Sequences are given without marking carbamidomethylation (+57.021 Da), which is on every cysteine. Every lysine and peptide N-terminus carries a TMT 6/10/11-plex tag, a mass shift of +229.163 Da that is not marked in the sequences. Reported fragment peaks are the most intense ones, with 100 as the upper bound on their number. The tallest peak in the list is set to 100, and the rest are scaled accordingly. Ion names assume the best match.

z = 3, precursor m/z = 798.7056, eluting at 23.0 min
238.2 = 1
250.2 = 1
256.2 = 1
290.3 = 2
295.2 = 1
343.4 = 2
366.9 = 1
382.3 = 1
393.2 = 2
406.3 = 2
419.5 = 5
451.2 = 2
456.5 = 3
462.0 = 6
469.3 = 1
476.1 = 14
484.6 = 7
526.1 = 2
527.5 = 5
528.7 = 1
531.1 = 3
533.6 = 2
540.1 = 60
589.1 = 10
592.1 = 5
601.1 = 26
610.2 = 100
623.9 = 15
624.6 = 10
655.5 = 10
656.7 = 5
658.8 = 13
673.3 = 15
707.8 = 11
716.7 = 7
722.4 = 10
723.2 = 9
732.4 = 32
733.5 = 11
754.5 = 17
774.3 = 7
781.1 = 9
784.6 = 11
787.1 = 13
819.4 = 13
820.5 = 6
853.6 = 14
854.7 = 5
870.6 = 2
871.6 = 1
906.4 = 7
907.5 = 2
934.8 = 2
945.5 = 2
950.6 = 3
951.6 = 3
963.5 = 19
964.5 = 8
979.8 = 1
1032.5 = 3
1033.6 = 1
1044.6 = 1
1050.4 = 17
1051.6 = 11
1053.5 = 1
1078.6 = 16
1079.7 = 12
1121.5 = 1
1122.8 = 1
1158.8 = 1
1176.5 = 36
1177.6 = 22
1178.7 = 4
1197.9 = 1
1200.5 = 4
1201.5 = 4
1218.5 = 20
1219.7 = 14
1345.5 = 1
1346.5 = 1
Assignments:
- y6, 732.4
- y7, 819.4
- y8, 906.4
- y9, 963.5
- y10, 1050.4
- y10^2+, 526.1
- y11, 1121.5
- y12, 1218.5
- y12^2+, 610.2
- y14^2+, 722.4
- b2, 456.5
- b3, 527.5
- b5, 655.5
- b6, 784.6
- b7, 951.6
- b9, 1176.5
- b11^2+, 673.3
- b12^2+, 716.7
- y10-H2O, 1032.5
- y12-H2O, 1200.5
- b7-H3PO4, 853.6
- b8-H3PO4, 950.6
- b9-H3PO4, 1078.6
- b9-H3PO4^2+, 540.1
- b11-H3PO4^2+, 623.9
- b5 isotope, 656.7
- y6 isotope, 733.5
- y7 isotope, 820.5
- b7-H3PO4 isotope, 854.7
- y8 isotope, 907.5
- y9 isotope, 964.5
- y10-H2O isotope, 1033.6
- y10 isotope, 1051.6
- b9-H3PO4 isotope, 1079.7
- b9 isotope, 1177.6
- y12 isotope, 1219.7
Top hit: LIAGAES[+79.9663]PQPASGSSPSEEDR
Estimated confidence: 99%
Modified residues: phosphorylation on S7
Monoisotopic mass: 2393.0951 Da
Precursor mass error: -0.0 ppm
Cleavages seen: 12 of 20
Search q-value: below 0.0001
Protein match: Protein kinase C epsilon type (PRKCE, Q02156)
Taxon: Homo sapiens
Measured neutral mass: 2393.095 Da

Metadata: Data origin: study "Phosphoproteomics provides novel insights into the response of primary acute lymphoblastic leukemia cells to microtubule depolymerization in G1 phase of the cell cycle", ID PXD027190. The sample was prepared from Homo sapiens. Recorded for this sample: strain: ALL-5 primary acute lymphoblastic leukemia cells; material: cells (G1 phase, elutriated); health: acute lymphoblastic leukemia; medium: Iscove's Modified Dulbecco's Medium with supplements; extract: phosphopeptide enriched (TiO2 and Fe-NTA). Protease for the digest: trypsin. Source instrument: Orbitrap Fusion Lumos. Fragment tolerance: 0.5 m/z.